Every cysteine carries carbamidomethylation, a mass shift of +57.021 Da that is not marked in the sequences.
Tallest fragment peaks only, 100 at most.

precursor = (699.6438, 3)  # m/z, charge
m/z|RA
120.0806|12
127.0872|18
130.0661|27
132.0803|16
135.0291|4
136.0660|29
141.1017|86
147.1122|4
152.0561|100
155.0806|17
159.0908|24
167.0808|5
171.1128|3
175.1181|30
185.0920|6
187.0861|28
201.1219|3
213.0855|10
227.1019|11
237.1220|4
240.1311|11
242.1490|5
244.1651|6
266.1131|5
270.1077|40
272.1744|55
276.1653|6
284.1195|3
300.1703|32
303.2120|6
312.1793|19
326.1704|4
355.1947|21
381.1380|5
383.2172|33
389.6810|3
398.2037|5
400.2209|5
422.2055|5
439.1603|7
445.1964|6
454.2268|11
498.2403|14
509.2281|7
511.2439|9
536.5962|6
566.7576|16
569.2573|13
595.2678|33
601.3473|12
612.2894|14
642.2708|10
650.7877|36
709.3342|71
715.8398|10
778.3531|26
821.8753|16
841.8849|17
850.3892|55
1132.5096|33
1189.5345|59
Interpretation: LWGPDLQGPEQS(ph)PNDAHR, 0.99
Elemental formula: C87H130N27O32P
Calculated monoisotopic mass: 2095.9113 Da
Matched intensity: 56%
Source protein: Zinc finger protein 629 (ZNF629, Q9UEG4)
Precursor neutral mass: 2095.910 Da
Order taken from the database: L1-W2, G3-S12
Assigned peaks:
709.3342 → y6
1189.5345 → y11-H3PO4
850.3892 → y16-H3PO4(2+)
272.1744 → a2
270.1077 → GPD internal
595.2678 → y5-NH3
383.2172 → y3
1132.5096 → y10-H3PO4
300.1703 → b2
175.1181 → y1
778.3531 → y7-H3PO4
159.0908 → W immonium
312.1793 → y2
127.0872 → GP-CO internal
155.0806 → GP internal
821.8753 → y15-H3PO4(2+)
566.7576 → y10-H3PO4(2+)
612.2894 → y5
498.2403 → y4
454.2268 → PDLQ internal
227.1019 → PE internal
213.0855 → PD internal
715.8398 → y13-H3PO4(2+)
185.0920 → PD-CO internal
242.1490 → LQ internal
326.1704 → PDL internal
389.6810 → y7-H3PO4(2+)

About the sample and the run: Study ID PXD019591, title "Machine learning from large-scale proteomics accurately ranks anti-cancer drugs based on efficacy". The biological material was derived from Homo sapiens. Recorded for this sample: material: cancer cell line. Protease for the digest: trypsin. Spectra from Q Exactive Plus.